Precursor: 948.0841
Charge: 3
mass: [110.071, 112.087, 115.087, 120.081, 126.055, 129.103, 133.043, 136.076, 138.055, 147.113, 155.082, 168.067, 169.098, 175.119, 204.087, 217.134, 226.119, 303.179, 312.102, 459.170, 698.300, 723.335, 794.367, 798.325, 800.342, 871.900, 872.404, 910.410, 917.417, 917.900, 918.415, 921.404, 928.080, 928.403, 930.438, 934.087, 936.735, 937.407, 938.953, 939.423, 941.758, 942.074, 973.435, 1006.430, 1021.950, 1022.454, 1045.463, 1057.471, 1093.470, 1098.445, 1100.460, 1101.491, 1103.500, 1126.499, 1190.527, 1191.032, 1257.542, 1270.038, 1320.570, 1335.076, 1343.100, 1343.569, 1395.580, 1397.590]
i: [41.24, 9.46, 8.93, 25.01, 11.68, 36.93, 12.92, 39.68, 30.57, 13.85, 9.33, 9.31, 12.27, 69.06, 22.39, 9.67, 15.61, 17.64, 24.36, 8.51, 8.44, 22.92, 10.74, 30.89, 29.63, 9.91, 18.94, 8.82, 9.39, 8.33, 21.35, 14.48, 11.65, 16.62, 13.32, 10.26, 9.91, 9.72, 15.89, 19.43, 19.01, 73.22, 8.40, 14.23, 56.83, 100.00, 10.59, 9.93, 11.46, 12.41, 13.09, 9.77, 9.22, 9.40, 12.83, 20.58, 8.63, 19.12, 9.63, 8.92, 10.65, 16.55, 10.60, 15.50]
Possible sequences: {"C[Pyro-carbamidomethyl]APFYNNRPWRPAEGQDAHEC[Carbamidomethyl]QR": "tentative"}
Neutral mass: 2841.230 Da
Annotation: 1022.454: b17²⁺ 13C, 942.074: parent-H2O³⁺, 175.119: y1, 1021.950: b17²⁺, 110.071: Imm-H, 136.076: Imm-Y, 800.342: y6, 120.081: Imm-F, 312.102: b3, 723.335: b11²⁺, 1191.032: b20²⁺ 13C, 872.404: b14²⁺ 13C, 303.179: y2, 1397.590: y12, 1006.430: b8, 1100.460: y9, 133.043: Imm-C(cam), 1190.527: b20²⁺, 169.098: internal-AP, 1057.471: b18²⁺, 871.900: b14²⁺, 112.087: Imm-R-NH3, 910.410: y15-NH3²⁺, 459.170: b4

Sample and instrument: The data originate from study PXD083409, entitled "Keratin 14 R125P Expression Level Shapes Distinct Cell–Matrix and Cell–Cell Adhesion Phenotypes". The sample analysed here came from Homo sapiens. The study asks how the expression level of the dominant keratin 14 R125P mutation, which causes epidermolysis bullosa simplex, reshapes the adhesome and matrisome. Integrin adhesion complexes were isolated from isogenic human keratinocyte lines expressing defined ratios of wild-type and mutant K14 and quantified by label-free spectral-count proteomics. The sample: material: integrin adhesion complexes from keratinocytes; time: 72 h culture; extract: DTBP-crosslinked integrin adhesion complex isolation, in-gel trypsin digestion. The peptides come from proteins digested with trypsin. Source instrument: Q Exactive HF.